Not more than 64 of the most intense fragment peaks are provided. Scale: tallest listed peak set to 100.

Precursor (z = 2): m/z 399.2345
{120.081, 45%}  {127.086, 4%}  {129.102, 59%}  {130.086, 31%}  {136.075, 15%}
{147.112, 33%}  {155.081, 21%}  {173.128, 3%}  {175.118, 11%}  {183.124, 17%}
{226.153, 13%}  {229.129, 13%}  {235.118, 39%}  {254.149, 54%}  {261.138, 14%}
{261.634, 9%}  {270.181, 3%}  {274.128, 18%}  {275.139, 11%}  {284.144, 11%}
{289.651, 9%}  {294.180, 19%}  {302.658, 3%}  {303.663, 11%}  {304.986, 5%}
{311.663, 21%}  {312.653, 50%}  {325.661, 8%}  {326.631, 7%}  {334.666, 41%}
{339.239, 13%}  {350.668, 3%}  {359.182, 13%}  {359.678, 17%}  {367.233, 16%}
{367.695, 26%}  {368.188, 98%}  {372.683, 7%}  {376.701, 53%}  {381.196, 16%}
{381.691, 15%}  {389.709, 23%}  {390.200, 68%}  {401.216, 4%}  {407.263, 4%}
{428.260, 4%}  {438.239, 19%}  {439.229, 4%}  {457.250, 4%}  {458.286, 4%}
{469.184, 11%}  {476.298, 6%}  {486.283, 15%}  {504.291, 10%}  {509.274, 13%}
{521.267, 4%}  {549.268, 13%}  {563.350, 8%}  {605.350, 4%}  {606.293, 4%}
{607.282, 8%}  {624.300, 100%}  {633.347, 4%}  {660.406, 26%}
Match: HPGVIFK (0.99)
Modified residues: none
Monoisotopic mass: 796.4596 Da
Precursor error: -6.4 ppm
Intensity explained: 32%
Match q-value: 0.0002
Stretches of unproven order: G3-V4
Assigned peaks: {"Imm-F": 120.081, "y_1-H2O+": 129.102, "y_1-NH3+": 130.086, "y_1+": 147.112, "b_2+": 235.118, "internal PGV": 254.149, "internal GVI": 270.181, "b_3-H2O+": 274.128, "y_2+": 294.180, "internal PGVI": 367.233, "y_3+": 407.263, "a_5+": 476.298, "b_5-H2O+": 486.283, "b_5+": 504.291, "y_5+": 563.350, "b_6-H2O+": 633.347, "y_6+": 660.406}

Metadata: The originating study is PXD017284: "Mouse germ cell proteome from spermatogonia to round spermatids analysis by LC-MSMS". organism=Mus musculus. Experimental condition: material: male germ cells; fraction: fraction 4. Enzyme used for proteolysis: trypsin. Instrument = Q Exactive HF; fragmentation = HCD.